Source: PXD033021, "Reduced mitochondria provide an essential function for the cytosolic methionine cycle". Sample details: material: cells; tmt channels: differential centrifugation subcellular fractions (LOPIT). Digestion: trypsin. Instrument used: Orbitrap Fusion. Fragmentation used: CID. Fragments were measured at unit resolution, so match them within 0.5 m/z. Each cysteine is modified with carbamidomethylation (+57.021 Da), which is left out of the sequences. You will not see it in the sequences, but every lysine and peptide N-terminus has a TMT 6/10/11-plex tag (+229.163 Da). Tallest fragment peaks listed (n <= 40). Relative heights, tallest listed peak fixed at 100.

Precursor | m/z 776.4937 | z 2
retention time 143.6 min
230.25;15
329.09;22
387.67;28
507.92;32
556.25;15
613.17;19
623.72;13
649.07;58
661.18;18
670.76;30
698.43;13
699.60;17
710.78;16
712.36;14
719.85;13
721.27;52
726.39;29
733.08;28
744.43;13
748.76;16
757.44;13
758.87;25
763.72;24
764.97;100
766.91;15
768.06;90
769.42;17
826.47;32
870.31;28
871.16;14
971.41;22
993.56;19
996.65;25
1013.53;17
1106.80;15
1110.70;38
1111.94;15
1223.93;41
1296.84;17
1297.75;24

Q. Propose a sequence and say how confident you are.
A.
1. VLNGLGPILGTLR (0.99)

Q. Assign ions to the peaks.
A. 329.09 [b1]; 556.25 [b3]; 613.17 [b4]; 698.43 [a5]; 726.39 [b5]; 769.42 [y7]; 826.47 [y8]; 993.56 [b8]; 996.65 [y10]; 1106.80 [b9]; 1110.70 [y11]; 1223.93 [y12]

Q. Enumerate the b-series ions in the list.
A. b1, b3, b4, b5, b8 and b9.

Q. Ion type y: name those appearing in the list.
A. y7, y8, y10, y11 and y12.